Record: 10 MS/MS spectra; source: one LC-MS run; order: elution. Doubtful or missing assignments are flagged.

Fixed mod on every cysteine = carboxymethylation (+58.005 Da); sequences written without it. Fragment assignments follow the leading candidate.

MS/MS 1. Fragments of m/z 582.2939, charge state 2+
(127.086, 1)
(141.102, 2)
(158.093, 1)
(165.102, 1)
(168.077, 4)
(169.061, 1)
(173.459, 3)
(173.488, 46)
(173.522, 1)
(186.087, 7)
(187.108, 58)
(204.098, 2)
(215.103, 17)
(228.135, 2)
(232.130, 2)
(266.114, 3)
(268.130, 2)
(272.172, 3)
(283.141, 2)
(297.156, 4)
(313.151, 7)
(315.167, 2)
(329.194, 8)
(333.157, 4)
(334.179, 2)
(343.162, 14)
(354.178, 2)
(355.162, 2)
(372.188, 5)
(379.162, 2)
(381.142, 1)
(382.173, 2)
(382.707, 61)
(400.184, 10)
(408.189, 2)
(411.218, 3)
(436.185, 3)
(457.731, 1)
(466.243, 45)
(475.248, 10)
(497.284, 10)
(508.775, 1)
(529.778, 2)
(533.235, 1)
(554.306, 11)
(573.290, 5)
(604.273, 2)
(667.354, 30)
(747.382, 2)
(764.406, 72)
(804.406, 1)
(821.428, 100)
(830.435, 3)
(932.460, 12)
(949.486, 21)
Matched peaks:
  158.093 a_2
  168.077 b_2-H2O
  169.061 b_2-NH3
  186.087 b_2
  372.188 a_4
  382.173 b_4-H2O
  382.707 y_6++
  400.184 b_4
  573.290 p-H2O++
  747.382 y_6-NH3
  764.406 y_6
Possible peptides:
1. QGS[Formyl]VFKQEGR 0.30
2. something unlisted 0.70
Measured neutral mass: 1162.573 Da

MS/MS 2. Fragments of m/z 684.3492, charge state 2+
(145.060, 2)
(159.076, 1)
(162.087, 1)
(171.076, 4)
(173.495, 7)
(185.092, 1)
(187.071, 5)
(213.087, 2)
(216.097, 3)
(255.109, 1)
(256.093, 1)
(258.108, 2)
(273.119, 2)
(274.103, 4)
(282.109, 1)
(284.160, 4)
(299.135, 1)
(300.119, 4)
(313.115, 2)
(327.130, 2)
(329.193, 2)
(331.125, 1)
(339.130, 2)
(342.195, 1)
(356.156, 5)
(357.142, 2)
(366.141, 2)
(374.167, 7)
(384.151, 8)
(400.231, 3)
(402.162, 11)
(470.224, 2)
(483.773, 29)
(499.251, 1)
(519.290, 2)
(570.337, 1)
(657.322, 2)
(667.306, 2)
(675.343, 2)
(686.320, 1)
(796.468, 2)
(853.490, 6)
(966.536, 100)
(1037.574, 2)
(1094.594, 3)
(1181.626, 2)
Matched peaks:
  145.060 internal SG
  159.076 a_2
  171.076 internal P[Oxidation]G
  185.092 internal AP[Oxidation]
  187.071 b_2
  216.097 internal SGA
  256.093 b_3-H2O
  274.103 b_3
  284.160 internal P[Oxidation]GL
  299.135 internal GAP[Oxidation]G
  313.115 b_4-H2O
  329.193 y_3
  331.125 b_4
  342.195 y_7++
  374.167 a_5
  384.151 b_5-H2O
  400.231 y_4
  402.162 b_5
  483.773 y_10++
  519.290 y_11++
  570.337 y_6
  667.306 b_8-H2O
  675.343 p-H2O++
  796.468 y_8
  853.490 y_9
  966.536 y_10
  1037.574 y_11
  1094.594 y_12
  1181.626 y_13
Possible peptides:
1. GESGAP[Oxidation]GLP[Oxidation]GIAGPR 0.90
Formula: C57H94N18O21
Calculated monoisotopic mass: 1366.6841 Da
Precursor error: -0.2 ppm
Protein: Collagen type III alpha 1 chain (COL3A1, A0A8D2BLC3)
Location: 786-800
Taxon: Sus scrofa
Measured neutral mass: 1366.684 Da
Order not fixed by the main ion series: G1-E2, G10-I11, G13-R15

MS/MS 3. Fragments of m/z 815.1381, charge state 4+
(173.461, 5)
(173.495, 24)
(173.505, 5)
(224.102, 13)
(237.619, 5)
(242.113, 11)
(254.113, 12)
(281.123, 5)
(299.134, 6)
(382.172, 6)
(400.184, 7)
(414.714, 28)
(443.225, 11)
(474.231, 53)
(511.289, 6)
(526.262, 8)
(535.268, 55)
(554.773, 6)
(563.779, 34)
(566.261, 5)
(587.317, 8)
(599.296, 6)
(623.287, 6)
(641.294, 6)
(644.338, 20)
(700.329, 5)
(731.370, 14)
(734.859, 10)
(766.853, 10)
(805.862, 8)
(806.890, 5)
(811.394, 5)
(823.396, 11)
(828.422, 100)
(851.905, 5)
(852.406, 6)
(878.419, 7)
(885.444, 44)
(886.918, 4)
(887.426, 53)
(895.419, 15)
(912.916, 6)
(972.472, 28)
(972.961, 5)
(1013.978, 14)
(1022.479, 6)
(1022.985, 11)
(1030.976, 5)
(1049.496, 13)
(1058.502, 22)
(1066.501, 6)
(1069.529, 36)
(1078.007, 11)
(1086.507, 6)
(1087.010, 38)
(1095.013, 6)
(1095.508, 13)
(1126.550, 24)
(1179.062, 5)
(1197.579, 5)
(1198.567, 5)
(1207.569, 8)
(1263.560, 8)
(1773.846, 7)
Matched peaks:
  224.102 b_3-H2O
  237.619 y_4++
  242.113 b_3
  281.123 b_4-H2O
  299.134 b_4
  400.184 internal P[Oxidation]GTAG
  414.714 y_8++
  443.225 y_9++
  474.231 y_4
  511.289 internal P[Oxidation]GVLGA
  526.262 y_11-H2O++
  535.268 y_11++
  554.773 y_12-H2O++
  563.779 y_12++
  566.261 b_7
  587.317 y_5
  599.296 y_13++
  644.338 y_6
  731.370 y_7
  734.859 y_16++
  811.394 y_8-NH3
  828.422 y_8
  885.444 y_9
  886.918 b_20-NH3++
  895.419 b_20++
  972.472 y_10
  1030.976 b_23++
  1066.501 b_24++
  1069.529 y_11
  1086.507 b_25-NH3++
  1095.013 b_25++
  1095.508 b_25++ 13C
  1126.550 y_12
  1197.579 y_13
Possible peptides:
1. GPSGPP[Oxidation]GP[Oxidation]DGNKGEP[Oxidation]GVLGAP[Oxidation]GTAGPSGPSGLP[Oxidation]GER 0.55
2. GPSGP[Oxidation]P[Oxidation]GPDGNKGEP[Oxidation]GVLGAP[Oxidation]GTAGPSGPSGLP[Oxidation]GER 0.10
3. something unlisted 0.35
Measured neutral mass: 3256.523 Da

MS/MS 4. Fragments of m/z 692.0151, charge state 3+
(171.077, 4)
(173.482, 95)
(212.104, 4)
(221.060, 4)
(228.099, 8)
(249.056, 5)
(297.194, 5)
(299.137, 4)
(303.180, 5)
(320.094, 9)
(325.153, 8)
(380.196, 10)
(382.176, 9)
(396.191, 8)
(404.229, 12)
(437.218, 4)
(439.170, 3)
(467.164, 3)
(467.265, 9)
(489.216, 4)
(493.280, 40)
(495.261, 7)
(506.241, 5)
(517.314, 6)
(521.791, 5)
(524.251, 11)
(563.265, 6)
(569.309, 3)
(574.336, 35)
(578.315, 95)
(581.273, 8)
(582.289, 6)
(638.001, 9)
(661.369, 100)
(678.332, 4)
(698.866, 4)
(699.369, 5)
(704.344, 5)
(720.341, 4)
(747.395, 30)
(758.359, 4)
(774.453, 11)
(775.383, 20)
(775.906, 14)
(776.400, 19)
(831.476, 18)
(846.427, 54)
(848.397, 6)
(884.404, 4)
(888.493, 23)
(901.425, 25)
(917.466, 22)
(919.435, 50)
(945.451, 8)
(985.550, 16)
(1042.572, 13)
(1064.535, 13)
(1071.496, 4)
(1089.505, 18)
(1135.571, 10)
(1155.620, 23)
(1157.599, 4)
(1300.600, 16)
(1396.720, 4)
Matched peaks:
  171.077 internal P[Oxidation]G
  212.104 internal GPG
  299.137 b_4
  303.180 y_3
  325.153 internal GPP[Oxidation]G
  380.196 internal PGPQ
  382.176 internal P[Oxidation]GPGG
  396.191 b_5
  404.229 y_4
  437.218 internal PGPQG
  493.280 y_11++
  495.261 internal P[Oxidation]GPGGI
  506.241 b_6-H2O
  517.314 y_5
  521.791 y_12++
  524.251 b_6
  563.265 b_7-H2O
  569.309 y_13-H2O++
  574.336 y_6
  578.315 y_13++
  581.273 b_7
  661.369 y_7
  678.332 b_8
  698.866 y_16++
  699.369 y_16++ 13C
  747.395 y_17++
  774.453 y_8
  775.906 y_18++
  776.400 y_18++ 13C
  831.476 y_9
  848.397 b_10
  888.493 y_10
  901.425 b_11-H2O
  919.435 b_11
  985.550 y_11
  1042.572 y_12
  1071.496 b_13-H2O
  1089.505 b_13
  1155.620 y_13
  1300.600 b_16
  1396.720 y_16
Possible peptides:
1. GSPGPQGPP[Oxidation]GAP[Oxidation]GPGGISGITGAR 0.70
2. something unlisted 0.30
Measured neutral mass: 2073.023 Da

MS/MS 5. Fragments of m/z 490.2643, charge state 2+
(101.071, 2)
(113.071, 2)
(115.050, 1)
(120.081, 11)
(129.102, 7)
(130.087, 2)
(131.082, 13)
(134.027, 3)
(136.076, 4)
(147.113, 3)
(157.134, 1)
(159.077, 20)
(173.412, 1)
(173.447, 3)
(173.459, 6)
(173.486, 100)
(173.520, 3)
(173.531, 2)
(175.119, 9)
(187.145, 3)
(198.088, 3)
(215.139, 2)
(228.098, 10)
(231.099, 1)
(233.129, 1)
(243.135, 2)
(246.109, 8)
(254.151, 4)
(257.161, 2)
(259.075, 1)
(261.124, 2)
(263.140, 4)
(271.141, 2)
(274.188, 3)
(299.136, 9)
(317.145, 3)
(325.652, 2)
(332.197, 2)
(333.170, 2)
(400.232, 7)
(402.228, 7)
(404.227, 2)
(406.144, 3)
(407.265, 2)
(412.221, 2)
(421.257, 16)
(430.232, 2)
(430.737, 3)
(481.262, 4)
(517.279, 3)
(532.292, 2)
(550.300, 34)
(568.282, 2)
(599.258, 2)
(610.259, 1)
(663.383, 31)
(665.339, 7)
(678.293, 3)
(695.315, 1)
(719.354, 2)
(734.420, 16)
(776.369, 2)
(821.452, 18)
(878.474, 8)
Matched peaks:
  120.081 imm. F
  131.082 a_2
  159.077 b_2
  175.119 y_1
  215.139 internal LE-CO
  228.098 b_3-H2O
  243.135 internal LE
  246.109 b_3
  257.161 y_2-NH3
  274.188 y_2
  299.136 b_4-H2O
  317.145 b_4
  332.197 y_5++
  402.228 y_7-H2O++
  404.227 y_3-NH3
  412.221 b_5-H2O
  421.257 y_3
  430.232 b_5
  430.737 y_8-H2O++
  481.262 p-H2O++
  532.292 y_4-H2O
  550.300 y_4
  663.383 y_5
  734.420 y_6
  821.452 y_7
  878.474 y_8
Possible peptides:
1. TGSALEFVR 0.99
Formula: C43H70N12O14
Calculated monoisotopic mass: 978.5134 Da
Precursor error: +0.6 ppm
Measured neutral mass: 978.514 Da
Order not fixed by the main ion series: none

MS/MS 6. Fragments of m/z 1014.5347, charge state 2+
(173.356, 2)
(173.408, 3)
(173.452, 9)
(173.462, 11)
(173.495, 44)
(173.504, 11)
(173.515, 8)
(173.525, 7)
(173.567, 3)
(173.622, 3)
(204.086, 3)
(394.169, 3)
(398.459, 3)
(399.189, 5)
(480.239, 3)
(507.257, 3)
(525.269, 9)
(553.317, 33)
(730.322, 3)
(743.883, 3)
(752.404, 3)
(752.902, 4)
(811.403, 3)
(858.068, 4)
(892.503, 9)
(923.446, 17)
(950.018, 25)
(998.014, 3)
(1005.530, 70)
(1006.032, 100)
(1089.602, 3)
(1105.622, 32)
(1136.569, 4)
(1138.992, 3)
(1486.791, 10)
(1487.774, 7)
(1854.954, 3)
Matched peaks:
  394.169 b_5-H2O
  399.189 internal P[Oxidation]GID
  507.257 b_6-H2O
  525.269 b_6
  553.317 y_12++
  743.883 y_16-NH3++
  752.404 y_16++
  752.902 y_16++ 13C
  892.503 y_10
  923.446 b_10
  950.018 y_21++
  1005.530 p-H2O++
  1006.032 p-NH3++
  1105.622 y_12
  1136.569 b_12
  1486.791 y_16-NH3
Possible peptides:
1. EGPAGLP[Oxidation]GIDGRPGPIGPAGAR 0.35
2. something unlisted 0.65
Measured neutral mass: 2027.055 Da

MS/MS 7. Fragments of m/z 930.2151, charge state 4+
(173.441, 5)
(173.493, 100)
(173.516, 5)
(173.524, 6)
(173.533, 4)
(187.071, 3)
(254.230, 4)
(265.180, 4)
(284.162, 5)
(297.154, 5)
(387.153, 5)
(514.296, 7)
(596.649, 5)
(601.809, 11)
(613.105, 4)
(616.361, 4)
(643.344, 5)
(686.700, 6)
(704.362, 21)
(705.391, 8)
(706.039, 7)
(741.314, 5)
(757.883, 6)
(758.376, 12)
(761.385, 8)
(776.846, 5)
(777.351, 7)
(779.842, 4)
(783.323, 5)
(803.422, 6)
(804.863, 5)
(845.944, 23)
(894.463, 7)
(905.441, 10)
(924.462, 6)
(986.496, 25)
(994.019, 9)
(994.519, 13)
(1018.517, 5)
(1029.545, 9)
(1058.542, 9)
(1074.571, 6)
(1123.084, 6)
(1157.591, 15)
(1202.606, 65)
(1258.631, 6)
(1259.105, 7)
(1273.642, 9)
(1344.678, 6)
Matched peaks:
  187.071 internal AD
  297.154 internal PAQ
  387.153 internal AGEE
  514.296 y_4
  601.809 y_10++
  643.344 y_5
  758.376 y_6
  761.385 b_8
  845.944 b_18++
  894.463 b_19++
  905.441 y_7
  986.496 b_11
  994.019 b_21++
  994.519 b_21++ 13C
  1018.517 y_8
  1029.545 b_22++
  1202.606 y_10
  1273.642 y_11
  1344.678 y_12
Possible peptides:
1. TPAPEPPAPGAPPKPADVPAQAGEEAAPSIFDEPLER as its M+1 isotope 0.80
2. TPAPEPPAPGAPPKPADVPAQ[Deamidated]AGEEAAPSIFDEPLER 0.05
Measured neutral mass: 3716.831 Da (M+1 peak)

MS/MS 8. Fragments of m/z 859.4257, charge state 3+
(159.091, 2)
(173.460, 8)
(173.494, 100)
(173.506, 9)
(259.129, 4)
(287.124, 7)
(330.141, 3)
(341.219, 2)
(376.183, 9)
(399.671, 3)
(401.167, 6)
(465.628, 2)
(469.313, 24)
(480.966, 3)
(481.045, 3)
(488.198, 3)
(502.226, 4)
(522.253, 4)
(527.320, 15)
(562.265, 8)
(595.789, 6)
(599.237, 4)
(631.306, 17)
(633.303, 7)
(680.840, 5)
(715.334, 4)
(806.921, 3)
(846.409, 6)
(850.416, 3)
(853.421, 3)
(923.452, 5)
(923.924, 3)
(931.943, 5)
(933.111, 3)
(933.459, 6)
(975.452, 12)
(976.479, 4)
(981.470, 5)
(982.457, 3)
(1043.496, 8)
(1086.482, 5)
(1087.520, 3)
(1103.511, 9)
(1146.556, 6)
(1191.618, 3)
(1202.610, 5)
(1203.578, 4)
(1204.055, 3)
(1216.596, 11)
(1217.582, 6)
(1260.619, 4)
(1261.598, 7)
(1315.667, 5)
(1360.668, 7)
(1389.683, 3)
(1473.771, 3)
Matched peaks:
  159.091 imm. W
  341.219 internal VLQ
  376.183 y_4
  522.253 b_10++
  562.265 y_5
  595.789 b_11++
  631.306 b_12++
  633.303 y_6
  680.840 b_13++
  715.334 y_7-NH3
  846.409 y_8
  853.421 p-H2O+++
  975.452 y_9
  1043.496 b_10
  1086.482 y_10-NH3
  1103.511 y_10
  1216.596 y_11
  1261.598 b_12
  1315.667 y_12
  1360.668 b_13
  1473.771 b_14
Possible peptides:
1. TCGTRPGLAQFAVLQENVAWGN[Deamidated]GK 0.80
2. something unlisted 0.20
Measured neutral mass: 2575.255 Da

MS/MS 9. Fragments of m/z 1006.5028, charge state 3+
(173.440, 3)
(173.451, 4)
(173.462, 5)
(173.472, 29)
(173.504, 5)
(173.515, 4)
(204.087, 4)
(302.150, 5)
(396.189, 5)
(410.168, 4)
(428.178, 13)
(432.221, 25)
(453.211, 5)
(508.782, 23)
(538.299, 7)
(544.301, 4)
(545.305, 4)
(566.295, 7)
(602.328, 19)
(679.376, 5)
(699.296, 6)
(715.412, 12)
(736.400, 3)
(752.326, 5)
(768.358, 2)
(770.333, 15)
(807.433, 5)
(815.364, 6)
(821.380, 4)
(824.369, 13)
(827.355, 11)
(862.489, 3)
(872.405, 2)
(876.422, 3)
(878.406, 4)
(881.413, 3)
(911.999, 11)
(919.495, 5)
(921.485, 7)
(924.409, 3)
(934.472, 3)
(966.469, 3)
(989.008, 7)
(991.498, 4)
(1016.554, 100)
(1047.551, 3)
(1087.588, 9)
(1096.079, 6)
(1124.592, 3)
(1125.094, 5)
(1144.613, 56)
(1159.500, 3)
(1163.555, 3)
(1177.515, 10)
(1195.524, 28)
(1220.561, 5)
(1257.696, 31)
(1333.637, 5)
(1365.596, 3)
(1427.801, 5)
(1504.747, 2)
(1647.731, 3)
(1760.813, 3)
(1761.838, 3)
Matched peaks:
  302.150 y_3-NH3
  396.189 internal P[Oxidation]GPQ
  410.168 b_5-H2O
  428.178 b_5
  432.221 y_4
  453.211 internal P[Oxidation]GPQG
  508.782 y_10++
  544.301 y_11++
  545.305 y_5
  566.295 internal P[Oxidation]GPQGI
  602.328 y_6
  699.296 b_8
  715.412 y_7
  752.326 b_9-H2O
  770.333 b_9
  827.355 b_10
  911.999 y_19++
  919.495 y_9
  924.409 b_11
  1016.554 y_10
  1047.551 y_22++
  1087.588 y_11
  1096.079 y_23++
  1124.592 y_24++
  1125.094 y_24++ 13C
  1144.613 y_12
  1177.515 b_14-H2O
  1195.524 b_14
  1257.696 y_13
  1365.596 b_16
  1427.801 y_15
  1647.731 b_19
  1760.813 b_20
Possible peptides:
1. GPSGEP[Oxidation]GTAGPP[Oxidation]GTP[Oxidation]GPQGILGAPGFLGLP[Oxidation]GSR 0.75
2. something unlisted 0.25
Measured neutral mass: 3016.487 Da

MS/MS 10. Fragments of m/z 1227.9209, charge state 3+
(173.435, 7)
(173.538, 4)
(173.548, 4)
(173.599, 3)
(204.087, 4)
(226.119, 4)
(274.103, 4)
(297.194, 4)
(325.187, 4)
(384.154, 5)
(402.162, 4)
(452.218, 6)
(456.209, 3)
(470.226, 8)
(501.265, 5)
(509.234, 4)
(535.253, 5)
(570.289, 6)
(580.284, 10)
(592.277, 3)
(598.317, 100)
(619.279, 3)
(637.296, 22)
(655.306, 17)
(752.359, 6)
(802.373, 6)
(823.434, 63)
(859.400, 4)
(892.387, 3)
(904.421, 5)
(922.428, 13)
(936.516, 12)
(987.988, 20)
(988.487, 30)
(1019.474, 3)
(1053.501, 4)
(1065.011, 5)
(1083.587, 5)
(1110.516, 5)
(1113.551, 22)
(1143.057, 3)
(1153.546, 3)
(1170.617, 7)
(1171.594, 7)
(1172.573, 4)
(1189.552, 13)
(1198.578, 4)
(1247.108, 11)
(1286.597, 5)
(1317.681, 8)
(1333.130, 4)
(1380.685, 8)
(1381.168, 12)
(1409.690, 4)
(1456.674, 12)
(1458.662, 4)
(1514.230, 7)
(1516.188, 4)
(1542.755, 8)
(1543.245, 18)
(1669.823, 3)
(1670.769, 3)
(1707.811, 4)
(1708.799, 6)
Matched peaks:
  226.119 internal PQ
  274.103 b_3
  325.187 internal AGPV
  384.154 b_5-H2O
  402.162 b_5
  452.218 internal PPQE
  501.265 y_4
  535.253 internal PP[Oxidation]GPP[Oxidation]G
  598.317 y_5
  637.296 b_8-H2O
  655.306 b_8
  752.359 b_9
  823.434 y_7
  904.421 b_11-H2O
  922.428 b_11
  936.516 y_8
  987.988 y_18++
  988.487 y_18++ 13C
  1019.474 b_12
  1065.011 y_20++
  1083.587 y_9
  1113.551 y_21++
  1170.617 y_10
  1189.552 b_14
  1198.578 y_23++
  1247.108 y_24++
  1286.597 b_15
  1317.681 y_11
  1380.685 y_27++
  1456.674 b_17
  1514.230 y_30++
  1542.755 y_31++
  1543.245 y_31++ 13C
  1707.811 b_20
Possible peptides:
1. TGDAGPVGPP[Oxidation]GPP[Oxidation]GPP[Oxidation]GPPGPPSGGFDFSFLPQPPQEK 0.70
2. something unlisted 0.30
Measured neutral mass: 3680.741 Da

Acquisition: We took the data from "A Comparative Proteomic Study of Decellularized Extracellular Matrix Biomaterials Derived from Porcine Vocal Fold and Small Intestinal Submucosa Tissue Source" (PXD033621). organism=Sus scrofa. Conditions of this sample: material: vocal fold; treatment: decellularized. Protease for the digest: trypsin. Analysis was carried out on Orbitrap Fusion.